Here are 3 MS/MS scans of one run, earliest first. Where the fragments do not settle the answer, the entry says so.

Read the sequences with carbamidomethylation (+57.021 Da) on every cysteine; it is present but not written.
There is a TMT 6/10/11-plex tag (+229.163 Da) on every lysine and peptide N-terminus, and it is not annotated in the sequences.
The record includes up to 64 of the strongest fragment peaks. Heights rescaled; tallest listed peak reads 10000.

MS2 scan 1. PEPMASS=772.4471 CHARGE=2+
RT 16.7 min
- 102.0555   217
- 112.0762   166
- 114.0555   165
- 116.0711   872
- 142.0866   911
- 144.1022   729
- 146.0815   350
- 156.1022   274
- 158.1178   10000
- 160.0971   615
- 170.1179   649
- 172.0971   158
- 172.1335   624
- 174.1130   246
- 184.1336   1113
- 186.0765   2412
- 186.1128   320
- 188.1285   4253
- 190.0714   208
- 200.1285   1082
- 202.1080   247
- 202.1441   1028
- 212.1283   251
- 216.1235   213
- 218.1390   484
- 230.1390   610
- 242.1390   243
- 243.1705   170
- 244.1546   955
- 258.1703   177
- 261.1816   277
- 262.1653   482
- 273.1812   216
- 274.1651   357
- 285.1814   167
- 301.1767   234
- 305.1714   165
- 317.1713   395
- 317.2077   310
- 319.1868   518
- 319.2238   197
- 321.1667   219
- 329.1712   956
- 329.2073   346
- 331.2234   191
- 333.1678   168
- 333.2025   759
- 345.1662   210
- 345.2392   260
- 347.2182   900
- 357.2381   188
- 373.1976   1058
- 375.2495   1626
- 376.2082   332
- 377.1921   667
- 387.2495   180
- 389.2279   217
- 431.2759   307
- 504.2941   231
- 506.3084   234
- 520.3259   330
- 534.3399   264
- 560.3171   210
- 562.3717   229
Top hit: none found

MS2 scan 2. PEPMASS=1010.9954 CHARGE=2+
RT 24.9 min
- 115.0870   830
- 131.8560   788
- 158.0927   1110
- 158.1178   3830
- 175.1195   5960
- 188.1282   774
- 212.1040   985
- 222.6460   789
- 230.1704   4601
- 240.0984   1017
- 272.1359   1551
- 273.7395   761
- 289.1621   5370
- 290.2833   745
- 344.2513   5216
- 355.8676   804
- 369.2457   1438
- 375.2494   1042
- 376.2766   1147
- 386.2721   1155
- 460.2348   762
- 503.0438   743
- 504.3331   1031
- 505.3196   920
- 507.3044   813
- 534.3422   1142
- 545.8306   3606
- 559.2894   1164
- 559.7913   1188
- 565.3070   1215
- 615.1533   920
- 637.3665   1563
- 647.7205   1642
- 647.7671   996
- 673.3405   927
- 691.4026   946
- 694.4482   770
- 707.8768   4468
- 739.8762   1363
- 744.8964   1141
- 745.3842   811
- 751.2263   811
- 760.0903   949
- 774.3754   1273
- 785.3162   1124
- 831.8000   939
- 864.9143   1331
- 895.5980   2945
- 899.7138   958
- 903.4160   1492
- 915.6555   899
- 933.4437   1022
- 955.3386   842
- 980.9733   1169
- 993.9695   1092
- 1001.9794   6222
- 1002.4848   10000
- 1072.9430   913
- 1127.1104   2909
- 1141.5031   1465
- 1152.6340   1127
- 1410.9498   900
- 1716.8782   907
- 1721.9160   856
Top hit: unidentified

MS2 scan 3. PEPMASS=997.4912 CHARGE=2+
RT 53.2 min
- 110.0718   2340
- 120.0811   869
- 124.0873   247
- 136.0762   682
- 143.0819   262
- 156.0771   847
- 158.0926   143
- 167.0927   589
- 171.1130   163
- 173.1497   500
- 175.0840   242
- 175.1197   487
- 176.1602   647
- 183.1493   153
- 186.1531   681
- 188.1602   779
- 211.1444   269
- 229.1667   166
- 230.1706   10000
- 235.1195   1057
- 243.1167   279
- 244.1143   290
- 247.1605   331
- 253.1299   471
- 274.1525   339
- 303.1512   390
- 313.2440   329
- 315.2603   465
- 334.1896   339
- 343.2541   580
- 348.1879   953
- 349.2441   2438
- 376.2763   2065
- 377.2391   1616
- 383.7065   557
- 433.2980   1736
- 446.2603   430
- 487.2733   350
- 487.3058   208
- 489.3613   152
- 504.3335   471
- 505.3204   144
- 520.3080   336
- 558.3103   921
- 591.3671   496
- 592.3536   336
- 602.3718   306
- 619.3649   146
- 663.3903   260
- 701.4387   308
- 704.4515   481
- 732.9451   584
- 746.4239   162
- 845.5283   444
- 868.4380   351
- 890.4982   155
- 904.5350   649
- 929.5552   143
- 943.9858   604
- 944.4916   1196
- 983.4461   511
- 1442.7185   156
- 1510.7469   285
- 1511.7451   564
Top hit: unassigned

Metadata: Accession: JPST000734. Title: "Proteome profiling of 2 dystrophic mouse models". The material is from Mus musculus. Experimental condition: strain: C57BL/6 background; material: tibialis anterior muscle; health: mixed: healthy and Duchenne muscular dystrophy models; time: 16 weeks of age; multiplexed genotypes: wild type, mdx, mdx52 (3 mice each); fraction: IEF fraction 43. The enzyme used for digestion was trypsin. Instrument: Q Exactive, HCD.